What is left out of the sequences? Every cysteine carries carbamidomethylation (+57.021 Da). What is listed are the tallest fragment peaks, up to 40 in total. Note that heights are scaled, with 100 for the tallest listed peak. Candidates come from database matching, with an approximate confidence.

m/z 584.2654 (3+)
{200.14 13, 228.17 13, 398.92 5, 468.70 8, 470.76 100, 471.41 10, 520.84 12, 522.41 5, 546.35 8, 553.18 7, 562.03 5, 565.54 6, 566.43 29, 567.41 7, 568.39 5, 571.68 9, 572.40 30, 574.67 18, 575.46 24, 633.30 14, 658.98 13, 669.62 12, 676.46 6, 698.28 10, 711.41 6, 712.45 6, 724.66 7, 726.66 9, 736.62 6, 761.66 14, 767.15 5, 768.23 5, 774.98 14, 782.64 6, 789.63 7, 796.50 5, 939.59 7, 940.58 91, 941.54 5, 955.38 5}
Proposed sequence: DSTMYIDEYSIQSAK (very likely, 90%)
Modified residues: none; Monoisotopic mass: 1749.7767 Da; Matched intensity: 18%; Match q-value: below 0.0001; Measured neutral mass: 1749.774 Da; Order taken from the database: D1-S2, Y5-I6, D7-E8, I11-K15
Labelled peaks: y2-H2O = 200.14, y7++ = 398.92, y9++ = 520.84, y5 = 546.35, y6 = 633.30, y11++ = 658.98, b6 = 711.41, y12++ = 724.66, y13++ = 774.98, y7 = 796.50, b8 = 955.38

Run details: The sample was prepared from Magallana gigas. Experimental condition: material: gill mitochondria; extract: phosphoprotein-enriched mitochondrial proteins. The digesting enzyme was trypsin. Fragments were measured at unit resolution, so match them within 0.5 m/z.